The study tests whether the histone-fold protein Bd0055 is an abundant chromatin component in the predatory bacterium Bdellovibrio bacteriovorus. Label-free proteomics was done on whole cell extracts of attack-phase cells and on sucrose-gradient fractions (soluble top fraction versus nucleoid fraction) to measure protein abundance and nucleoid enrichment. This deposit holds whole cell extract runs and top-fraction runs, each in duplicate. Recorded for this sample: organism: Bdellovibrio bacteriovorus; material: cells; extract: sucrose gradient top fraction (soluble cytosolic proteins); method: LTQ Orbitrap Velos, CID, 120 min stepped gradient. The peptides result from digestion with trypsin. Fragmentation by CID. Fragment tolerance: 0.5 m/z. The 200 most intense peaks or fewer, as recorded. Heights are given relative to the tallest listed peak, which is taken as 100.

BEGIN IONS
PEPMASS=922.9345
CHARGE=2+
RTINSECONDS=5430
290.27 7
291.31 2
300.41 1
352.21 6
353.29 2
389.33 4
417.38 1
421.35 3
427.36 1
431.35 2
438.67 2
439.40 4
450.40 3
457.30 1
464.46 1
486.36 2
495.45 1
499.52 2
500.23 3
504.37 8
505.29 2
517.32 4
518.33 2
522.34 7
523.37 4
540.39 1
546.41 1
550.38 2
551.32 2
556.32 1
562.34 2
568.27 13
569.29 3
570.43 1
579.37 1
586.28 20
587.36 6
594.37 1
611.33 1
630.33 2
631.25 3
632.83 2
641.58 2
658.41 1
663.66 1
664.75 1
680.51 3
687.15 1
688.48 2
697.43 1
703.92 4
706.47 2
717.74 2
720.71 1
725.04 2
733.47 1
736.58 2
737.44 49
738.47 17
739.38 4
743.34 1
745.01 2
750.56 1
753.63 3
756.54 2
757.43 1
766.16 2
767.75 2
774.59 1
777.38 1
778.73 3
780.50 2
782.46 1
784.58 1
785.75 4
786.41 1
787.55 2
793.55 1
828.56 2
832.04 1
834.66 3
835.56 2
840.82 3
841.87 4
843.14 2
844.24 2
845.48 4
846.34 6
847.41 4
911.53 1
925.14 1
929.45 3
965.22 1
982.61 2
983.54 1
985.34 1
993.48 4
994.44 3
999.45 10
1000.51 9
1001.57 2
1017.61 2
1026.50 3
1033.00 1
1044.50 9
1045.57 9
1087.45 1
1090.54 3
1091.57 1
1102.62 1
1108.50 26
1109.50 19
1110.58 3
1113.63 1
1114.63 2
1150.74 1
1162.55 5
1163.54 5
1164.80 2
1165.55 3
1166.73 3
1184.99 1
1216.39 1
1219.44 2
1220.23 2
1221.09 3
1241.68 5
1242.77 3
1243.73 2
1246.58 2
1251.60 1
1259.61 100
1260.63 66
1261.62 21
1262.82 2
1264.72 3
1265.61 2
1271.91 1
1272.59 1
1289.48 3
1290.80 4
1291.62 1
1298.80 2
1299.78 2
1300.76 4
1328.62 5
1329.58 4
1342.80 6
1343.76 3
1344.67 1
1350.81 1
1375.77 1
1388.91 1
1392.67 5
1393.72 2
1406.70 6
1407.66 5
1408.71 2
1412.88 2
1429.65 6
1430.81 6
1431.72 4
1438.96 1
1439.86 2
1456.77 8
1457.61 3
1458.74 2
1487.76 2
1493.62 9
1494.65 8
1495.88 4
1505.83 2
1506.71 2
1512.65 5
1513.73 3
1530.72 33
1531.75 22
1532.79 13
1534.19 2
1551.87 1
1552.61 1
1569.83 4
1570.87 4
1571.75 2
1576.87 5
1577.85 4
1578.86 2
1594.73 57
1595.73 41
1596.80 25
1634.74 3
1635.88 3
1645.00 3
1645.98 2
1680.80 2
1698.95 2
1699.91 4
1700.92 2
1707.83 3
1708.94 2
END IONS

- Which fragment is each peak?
  m/z 1259.61: y10+
m/z 1260.63: y10+ iso1
m/z 1594.73: y13+
m/z 737.44: y6+
m/z 1595.73: y13+ iso1
m/z 1108.50: b9+
m/z 586.28: b5+
m/z 1109.50: b9+ iso1
m/z 738.47: y6+ iso1
m/z 568.27: b5-H2O+
m/z 999.45: y8+
m/z 1493.62: y12+
m/z 1456.77: b12+
m/z 1494.65: y12+ iso1
m/z 846.34: b7+
m/z 352.21: b3+
m/z 1406.70: y11+
m/z 587.36: b5+ iso1
m/z 1407.66: y11+ iso1
m/z 1328.62: b11+
m/z 1241.68: y10-H2O+
m/z 1162.55: y9+
m/z 1329.58: b11+ iso1
m/z 1569.83: b13+
m/z 389.33: y3+
m/z 993.48: b8+
m/z 517.32: y4+
m/z 847.41: b7+ iso1
m/z 439.40: b4+
m/z 1570.87: b13+ iso1
m/z 1090.54: b9-H2O+
m/z 1707.83: y14+
m/z 1165.55: b10+
m/z 994.44: b8+ iso1
m/z 1242.77: y10-H2O+ iso1
m/z 1166.73: b10+ iso1
m/z 680.51: y5+
m/z 1457.61: b12+ iso1
m/z 630.33: y10++
m/z 1708.94: y14+ iso1
m/z 1680.80: b14-H2O+
m/z 353.29: b3+ iso1
m/z 518.33: y4+ iso1
m/z 1091.57: b9-H2O+ iso1

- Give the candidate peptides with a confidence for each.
  HITSM[Oxidation]PYFDGYQLEK
Probability correct: 99%